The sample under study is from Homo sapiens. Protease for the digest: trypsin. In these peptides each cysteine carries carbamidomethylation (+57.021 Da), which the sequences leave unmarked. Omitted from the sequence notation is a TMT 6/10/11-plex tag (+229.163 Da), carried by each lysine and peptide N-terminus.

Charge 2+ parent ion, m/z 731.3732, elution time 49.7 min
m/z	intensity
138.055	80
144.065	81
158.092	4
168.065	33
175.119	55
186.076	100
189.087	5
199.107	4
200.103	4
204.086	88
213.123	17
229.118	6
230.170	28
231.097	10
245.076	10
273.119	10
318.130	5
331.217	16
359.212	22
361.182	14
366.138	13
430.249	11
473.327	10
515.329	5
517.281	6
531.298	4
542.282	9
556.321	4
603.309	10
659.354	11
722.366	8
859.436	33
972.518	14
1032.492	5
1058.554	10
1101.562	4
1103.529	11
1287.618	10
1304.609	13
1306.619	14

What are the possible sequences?
EATQAEIEADR 99%

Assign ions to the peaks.
m/z 158.092: y1-NH3
m/z 175.119: y1
m/z 230.170: tag ion
m/z 273.119: y2-NH3
m/z 331.217: a1
m/z 359.212: b1
m/z 361.182: y3
m/z 430.249: b2
m/z 531.298: b3
m/z 603.309: y5
m/z 659.354: b4
m/z 722.366: p-H2O++
m/z 859.436: b6
m/z 972.518: b7
m/z 1032.492: y9
m/z 1101.562: b8
m/z 1103.529: y10
m/z 1287.618: b10

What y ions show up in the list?
y1, y3, y5, y9 and y10.

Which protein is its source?
Laminin subunit gamma-2 (LAMC2, Q13753), residues 833 to 843.